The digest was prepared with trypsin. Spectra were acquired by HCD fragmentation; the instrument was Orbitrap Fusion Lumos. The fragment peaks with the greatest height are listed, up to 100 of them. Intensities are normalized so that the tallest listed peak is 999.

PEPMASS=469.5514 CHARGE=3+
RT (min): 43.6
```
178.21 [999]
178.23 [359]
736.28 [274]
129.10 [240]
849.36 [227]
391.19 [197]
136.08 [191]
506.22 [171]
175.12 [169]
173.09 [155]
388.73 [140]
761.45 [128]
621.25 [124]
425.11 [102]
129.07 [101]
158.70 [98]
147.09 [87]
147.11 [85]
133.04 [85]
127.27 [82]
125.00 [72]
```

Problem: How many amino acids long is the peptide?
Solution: The peptide is 11 residues long.

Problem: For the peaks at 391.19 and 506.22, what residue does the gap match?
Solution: Delta = 115.03; match: aspartate (D) (residue mass 115.03).

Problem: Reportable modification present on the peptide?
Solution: Yes; a diglycine remnant of ubiquitin on K4.

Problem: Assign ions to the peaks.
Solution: {"736.28": "y6", "849.36": "y7", "391.19": "y3", "506.22": "y4", "175.12": "y1", "621.25": "y5"}

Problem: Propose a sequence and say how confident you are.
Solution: DSIK[GG]LDDDSER
Confidence in the match: secure, 99%

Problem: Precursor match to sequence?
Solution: The calculated m/z is 469.5513, so the error is +0.2 ppm.

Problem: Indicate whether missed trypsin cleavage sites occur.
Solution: No missed sites.

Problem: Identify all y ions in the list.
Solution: y1, y3, y4, y5, y6 and y7.